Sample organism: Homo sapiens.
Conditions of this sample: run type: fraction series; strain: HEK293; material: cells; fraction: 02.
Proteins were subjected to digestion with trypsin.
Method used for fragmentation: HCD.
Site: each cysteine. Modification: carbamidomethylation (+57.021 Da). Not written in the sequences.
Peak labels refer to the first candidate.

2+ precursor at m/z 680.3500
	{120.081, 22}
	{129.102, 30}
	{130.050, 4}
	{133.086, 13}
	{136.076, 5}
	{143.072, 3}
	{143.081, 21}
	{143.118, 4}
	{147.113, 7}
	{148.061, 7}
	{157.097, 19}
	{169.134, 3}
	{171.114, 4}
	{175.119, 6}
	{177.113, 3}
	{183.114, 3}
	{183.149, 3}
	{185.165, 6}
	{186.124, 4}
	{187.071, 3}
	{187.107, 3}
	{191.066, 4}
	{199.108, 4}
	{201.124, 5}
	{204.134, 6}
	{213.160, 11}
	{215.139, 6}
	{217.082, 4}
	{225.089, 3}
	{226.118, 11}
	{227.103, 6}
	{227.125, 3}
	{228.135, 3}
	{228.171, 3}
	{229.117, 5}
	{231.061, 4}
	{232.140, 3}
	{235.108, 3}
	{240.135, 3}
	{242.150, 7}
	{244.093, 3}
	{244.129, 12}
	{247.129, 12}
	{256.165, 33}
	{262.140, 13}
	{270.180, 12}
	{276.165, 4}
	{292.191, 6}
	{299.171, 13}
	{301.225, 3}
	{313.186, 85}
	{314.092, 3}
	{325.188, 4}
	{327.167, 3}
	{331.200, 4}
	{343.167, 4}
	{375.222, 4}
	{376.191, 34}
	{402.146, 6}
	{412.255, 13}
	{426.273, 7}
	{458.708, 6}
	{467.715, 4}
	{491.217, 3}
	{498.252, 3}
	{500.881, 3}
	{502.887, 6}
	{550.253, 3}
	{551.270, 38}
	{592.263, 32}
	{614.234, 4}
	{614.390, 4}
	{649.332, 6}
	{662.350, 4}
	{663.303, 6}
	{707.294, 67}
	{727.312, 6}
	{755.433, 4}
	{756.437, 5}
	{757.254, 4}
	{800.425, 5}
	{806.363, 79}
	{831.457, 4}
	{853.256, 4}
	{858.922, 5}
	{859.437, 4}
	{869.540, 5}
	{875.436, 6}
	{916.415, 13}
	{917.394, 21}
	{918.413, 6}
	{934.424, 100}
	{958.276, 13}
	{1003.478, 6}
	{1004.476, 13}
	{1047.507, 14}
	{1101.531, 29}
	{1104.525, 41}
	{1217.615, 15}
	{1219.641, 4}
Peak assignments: 175.119 [y1 +R] | 232.140 [y2 +G] | 376.191 [y4 +GS] | 491.217 [y5 +D] | 592.263 [y6 +T] | 707.294 [y7 +D] | 806.363 [y8 +V] | 934.424 [y9 +Q] | 467.715 [y9++] | 1047.507 [y10 +I] | 1104.525 [y11 +G] | 1217.615 [y12 +L] | 143.081 [b1 +[Carbamyl]-V] | 256.165 [b2 +L] | 313.186 [b3 +G] | 426.273 [b4 +I] | 916.415 [y9-H2O] | 917.394 [y9-NH3] | 458.708 [y9-H2O++] | 228.171 [a2] | 143.118 [int(LG-CO)] | 171.114 [int(LG)] | 217.082 [int(DT)] | 228.135 [int(QV)] | 242.150 [int(IQ)] | 299.171 [int(GIQ)] | 412.255 [int(LGIQ)]
Proposed peptides:
1) [Carbamyl]-VLGIQVDTDGSGR (99%)
Calculated monoisotopic mass: 1358.6790 Da
Error: +4.7 ppm
Matched intensity: 56%
Bonds covered: 11 of 12
Precursor neutral mass: 1358.685 Da
Stretches of unproven order: G10-S11